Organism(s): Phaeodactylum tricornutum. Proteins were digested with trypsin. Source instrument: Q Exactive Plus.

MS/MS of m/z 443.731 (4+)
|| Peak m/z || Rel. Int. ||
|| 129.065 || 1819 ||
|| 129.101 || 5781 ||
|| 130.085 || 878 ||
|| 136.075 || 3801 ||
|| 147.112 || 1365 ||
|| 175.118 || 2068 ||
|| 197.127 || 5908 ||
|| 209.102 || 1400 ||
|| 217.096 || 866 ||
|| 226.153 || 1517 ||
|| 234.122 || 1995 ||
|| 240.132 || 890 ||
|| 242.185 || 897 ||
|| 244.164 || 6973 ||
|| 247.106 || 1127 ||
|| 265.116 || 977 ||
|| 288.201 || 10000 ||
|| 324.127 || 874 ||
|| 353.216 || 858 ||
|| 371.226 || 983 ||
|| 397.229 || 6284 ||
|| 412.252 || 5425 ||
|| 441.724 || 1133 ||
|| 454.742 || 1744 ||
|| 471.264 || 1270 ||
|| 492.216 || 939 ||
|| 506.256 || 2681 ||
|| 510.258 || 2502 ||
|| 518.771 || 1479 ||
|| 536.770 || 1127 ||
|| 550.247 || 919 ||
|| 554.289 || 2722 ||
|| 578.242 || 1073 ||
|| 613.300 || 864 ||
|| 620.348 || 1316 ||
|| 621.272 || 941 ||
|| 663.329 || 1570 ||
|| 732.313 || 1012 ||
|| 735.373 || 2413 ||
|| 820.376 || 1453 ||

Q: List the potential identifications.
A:
  LKEYEINFDAHPAPK (99%)

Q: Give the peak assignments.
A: 129.101 is y1-H2O+; 130.085 is y1-NH3+; 136.075 is imm. Y; 147.112 is y1+; 226.153 is y2-H2O+; 242.185 is b2+; 244.164 is y2+; 324.127 is int. DAH; 353.216 is b3-H2O+; 371.226 is b3+; 412.252 is y4+; 441.724 is y8++; 550.247 is int. KEYE; 620.348 is y6+; 663.329 is b5+; 735.373 is y7+

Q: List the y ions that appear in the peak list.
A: y1, y2, y4, y6, y7 and y8.

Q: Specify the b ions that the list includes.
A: b2, b3 and b5.

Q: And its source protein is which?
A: ATP-dependent zinc metalloprotease FtsH (ftsH, A0A6B9XNC3), residues 106 to 120.

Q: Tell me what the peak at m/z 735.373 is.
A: At m/z 735.373: y7+, corresponding to the last 7 residues (DAHPAPK), charge 1+.